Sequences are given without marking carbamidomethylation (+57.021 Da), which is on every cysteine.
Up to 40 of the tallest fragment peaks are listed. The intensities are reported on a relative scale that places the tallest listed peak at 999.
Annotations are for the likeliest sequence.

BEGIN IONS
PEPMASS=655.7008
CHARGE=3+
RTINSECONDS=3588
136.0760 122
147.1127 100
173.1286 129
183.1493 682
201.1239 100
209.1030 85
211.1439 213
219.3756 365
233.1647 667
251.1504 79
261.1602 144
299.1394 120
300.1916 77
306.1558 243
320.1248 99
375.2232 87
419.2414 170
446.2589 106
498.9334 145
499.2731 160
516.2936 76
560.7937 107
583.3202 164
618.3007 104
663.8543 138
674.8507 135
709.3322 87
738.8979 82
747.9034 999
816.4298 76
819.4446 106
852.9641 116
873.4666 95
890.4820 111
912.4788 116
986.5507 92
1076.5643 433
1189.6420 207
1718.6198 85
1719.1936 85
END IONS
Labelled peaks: y1 +K = 147.1127 | y3 +VE = 375.2232 | y4 +A = 446.2589 | y5 +H = 583.3202 | y7 +HV = 819.4446 | y8 +A = 890.4820 | y9 +W = 1076.5643 | y10 +I = 1189.6420 | y11^2+ +H = 663.8543 | y13^2+ +PA = 747.9034 | y15^2+ +PI = 852.9641 | b2 +FL = 261.1602 | y8-NH3 = 873.4666 | y13-H2O^2+ = 738.8979 | a2 = 233.1647 | internal LP-CO = 183.1493 | internal AH = 209.1030 | internal LP = 211.1439 | internal HI = 251.1504 | internal PAH = 306.1558 | internal IPAH = 419.2414 | internal PIPAH = 516.2936
What it could be:
1. FLPIPAHIWAHVHAVEK	almost certain, 99%
Modifications: none
Chemical formula: C96H141N25O20
Error: +1.1 ppm
Explained intensity: 70%
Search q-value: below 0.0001
From protein: GH20802p (Dmel\CG2233, Q9W3L4)
Position in protein: 310-326
Measured neutral mass: 1964.081 Da
Residues the ladder does not order: F1-L2, P3-I4, P5-A6, H11-V12, V15-E16

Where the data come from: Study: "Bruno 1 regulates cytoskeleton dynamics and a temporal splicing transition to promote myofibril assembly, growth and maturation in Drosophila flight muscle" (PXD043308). Organism: Drosophila melanogaster. Digest: trypsin. Measured on Q Exactive HF (HCD).